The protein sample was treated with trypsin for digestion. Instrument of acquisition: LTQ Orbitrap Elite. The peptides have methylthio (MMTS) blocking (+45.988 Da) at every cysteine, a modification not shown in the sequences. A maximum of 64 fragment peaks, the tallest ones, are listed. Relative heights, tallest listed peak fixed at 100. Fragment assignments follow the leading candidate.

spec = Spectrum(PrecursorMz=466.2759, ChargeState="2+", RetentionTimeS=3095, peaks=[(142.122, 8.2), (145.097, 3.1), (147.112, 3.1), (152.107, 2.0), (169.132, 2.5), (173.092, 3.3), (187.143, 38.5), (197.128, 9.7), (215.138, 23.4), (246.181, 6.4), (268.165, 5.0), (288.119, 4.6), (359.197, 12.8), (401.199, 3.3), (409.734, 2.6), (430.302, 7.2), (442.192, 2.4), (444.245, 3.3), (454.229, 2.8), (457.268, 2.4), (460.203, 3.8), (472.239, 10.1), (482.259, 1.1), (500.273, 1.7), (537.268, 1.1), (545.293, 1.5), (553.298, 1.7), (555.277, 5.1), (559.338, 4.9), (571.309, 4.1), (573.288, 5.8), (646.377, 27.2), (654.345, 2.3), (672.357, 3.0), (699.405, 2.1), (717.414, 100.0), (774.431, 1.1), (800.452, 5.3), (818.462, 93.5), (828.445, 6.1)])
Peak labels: [(147.11, "y1 +K"), (246.18, "y2 +V"), (430.30, "y4 +AL"), (646.38, "y6 +SE"), (717.41, "y7 +A"), (818.46, "y8 +T"), (409.73, "y8²⁺"), (215.14, "b2 +IT"), (573.29, "b6"), (699.41, "y7-H2O"), (800.45, "y8-H2O"), (197.13, "b2-H2O"), (268.17, "b3-H2O"), (555.28, "b6-H2O"), (187.14, "a2"), (545.29, "a6"), (457.27, "prec-H2O²⁺"), (145.10, "internal-TA-CO"), (173.09, "internal-TA"), (288.12, "internal-ASE")]
Leading candidate: ITASEALVK, 0.99
Modified residues: none
Elemental formula: C41H74N10O14
Theoretical neutral mass: 930.5386 Da
Precursor error: -1.4 ppm
Cleavages seen: 7 of 8
Precursor neutral mass: 930.537 Da
Order taken from the database: S4-E5